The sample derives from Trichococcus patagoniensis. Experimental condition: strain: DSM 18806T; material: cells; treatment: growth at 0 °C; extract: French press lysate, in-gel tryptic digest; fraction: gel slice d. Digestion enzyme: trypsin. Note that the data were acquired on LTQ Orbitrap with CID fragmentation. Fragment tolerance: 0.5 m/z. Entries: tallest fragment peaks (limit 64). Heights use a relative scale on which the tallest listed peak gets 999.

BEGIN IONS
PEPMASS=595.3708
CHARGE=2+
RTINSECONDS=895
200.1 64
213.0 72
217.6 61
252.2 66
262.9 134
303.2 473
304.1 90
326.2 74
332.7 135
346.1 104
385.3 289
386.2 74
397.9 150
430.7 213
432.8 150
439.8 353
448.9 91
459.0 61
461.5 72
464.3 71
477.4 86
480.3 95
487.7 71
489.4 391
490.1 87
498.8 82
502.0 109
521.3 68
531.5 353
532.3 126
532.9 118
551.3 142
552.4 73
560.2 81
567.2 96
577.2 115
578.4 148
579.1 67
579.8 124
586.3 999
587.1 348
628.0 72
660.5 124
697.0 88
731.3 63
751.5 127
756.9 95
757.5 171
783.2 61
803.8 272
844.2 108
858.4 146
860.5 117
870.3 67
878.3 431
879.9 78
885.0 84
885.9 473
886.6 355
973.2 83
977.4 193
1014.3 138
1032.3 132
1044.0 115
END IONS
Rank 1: VLVFAKGEKAK (0.99)
Modifications: none; Calculated monoisotopic mass: 1188.7230 Da; Mass error: +3.4 ppm; Share of listed intensity explained: 31%; Backbone bonds with an ion: 4 of 10; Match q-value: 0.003; Species: Trichococcus patagoniensis; Residues the ladder does not order: V1-L2, A5-E8, K9-K11
Peak assignments: 200.1 [y2-H2O], 213.0 [b2], 346.1 [y3], 439.8 [y8^2], 459.0 [b4], 489.4 [y9^2], 586.3 [p-H2O^2], 587.1 [p-NH3^2], 731.3 [y7], 844.2 [b8], 878.3 [y8], 977.4 [y9]